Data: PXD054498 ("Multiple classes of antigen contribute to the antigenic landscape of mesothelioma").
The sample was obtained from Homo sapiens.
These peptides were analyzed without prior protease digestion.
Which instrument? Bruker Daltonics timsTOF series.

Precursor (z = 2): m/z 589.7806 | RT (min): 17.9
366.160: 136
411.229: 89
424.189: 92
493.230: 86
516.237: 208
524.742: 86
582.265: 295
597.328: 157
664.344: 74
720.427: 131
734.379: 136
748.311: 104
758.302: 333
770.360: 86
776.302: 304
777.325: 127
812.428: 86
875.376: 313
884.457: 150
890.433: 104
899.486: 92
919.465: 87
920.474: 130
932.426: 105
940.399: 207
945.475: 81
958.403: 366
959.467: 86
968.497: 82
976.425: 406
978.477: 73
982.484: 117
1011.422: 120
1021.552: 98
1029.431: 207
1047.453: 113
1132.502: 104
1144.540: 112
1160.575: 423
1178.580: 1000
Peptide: EEWHGHVTAL
P(correct): 99%
Mods: none
Molecular formula: C53H75N15O16
Cleavages seen: 7 of 9
From protein: N-alpha-acetyltransferase 20 (NAA20, P61599)
Location: 68-77
Neutral mass: 1177.547 Da
Fragment annotation:
y6 597.33
y7 734.38
y8 920.47
b6 776.30
b7 875.38
b8 976.43
b9 1047.45
y9-H2O++ 516.24
b6-H2O 758.30
b8-H2O 958.40
b9-H2O 1029.43
a6 748.31